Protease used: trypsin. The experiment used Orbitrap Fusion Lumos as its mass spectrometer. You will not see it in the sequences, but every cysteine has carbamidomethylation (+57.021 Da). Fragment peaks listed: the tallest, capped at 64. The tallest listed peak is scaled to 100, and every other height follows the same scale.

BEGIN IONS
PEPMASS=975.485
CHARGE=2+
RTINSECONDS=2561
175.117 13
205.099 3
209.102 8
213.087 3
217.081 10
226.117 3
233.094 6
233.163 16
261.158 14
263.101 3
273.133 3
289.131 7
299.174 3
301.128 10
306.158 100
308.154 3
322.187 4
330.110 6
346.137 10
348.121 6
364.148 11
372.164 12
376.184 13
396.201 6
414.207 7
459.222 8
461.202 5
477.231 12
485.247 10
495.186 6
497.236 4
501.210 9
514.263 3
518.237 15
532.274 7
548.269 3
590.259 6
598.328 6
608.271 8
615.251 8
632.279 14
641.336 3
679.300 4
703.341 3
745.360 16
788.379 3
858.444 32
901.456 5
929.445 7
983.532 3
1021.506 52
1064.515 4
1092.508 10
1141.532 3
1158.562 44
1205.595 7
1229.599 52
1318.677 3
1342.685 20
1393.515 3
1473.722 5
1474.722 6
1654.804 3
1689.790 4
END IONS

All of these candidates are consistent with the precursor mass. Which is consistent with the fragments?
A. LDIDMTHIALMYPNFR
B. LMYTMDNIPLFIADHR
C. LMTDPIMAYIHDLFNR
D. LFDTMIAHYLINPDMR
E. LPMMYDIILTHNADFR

Select D (LFDTMIAHYLINPDMR).

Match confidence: good, 90%
Ions assigned: 175.117 -> y1 | 205.099 -> int TM-CO | 209.102 -> int AH | 213.087 -> int PD | 217.081 -> int DT | 233.094 -> int TM | 233.163 -> a2 | 261.158 -> b2 | 263.101 -> int FD | 273.133 -> int HY-CO | 289.131 -> y2-NH3 | 301.128 -> int HY | 306.158 -> y2 | 322.187 -> int IAH | 330.110 -> int DTM-H2O | 346.137 -> int FDT-H2O | 348.121 -> int DTM | 364.148 -> int FDT | 372.164 -> int AHY | 376.184 -> b3 | 459.222 -> b4-H2O | 461.202 -> int DTMI | 477.231 -> b4 | 485.247 -> int IAHY | 495.186 -> int FDTM | 501.210 -> y4-NH3 | 518.237 -> y4 | 590.259 -> b5-H2O | 608.271 -> b5 | 615.251 -> y5-NH3 | 632.279 -> y5 | 703.341 -> b6-H2O | 745.360 -> y6 | 858.444 -> y7 | 901.456 -> a8 | 929.445 -> b8 | 1021.506 -> y8 | 1064.515 -> a9 | 1092.508 -> b9 | 1141.532 -> y9-NH3 | 1158.562 -> y9 | 1205.595 -> b10 | 1229.599 -> y10 | 1318.677 -> b11 | 1342.685 -> y11 | 1473.722 -> y12 | 1474.722 -> y12 isotope | 1689.790 -> y14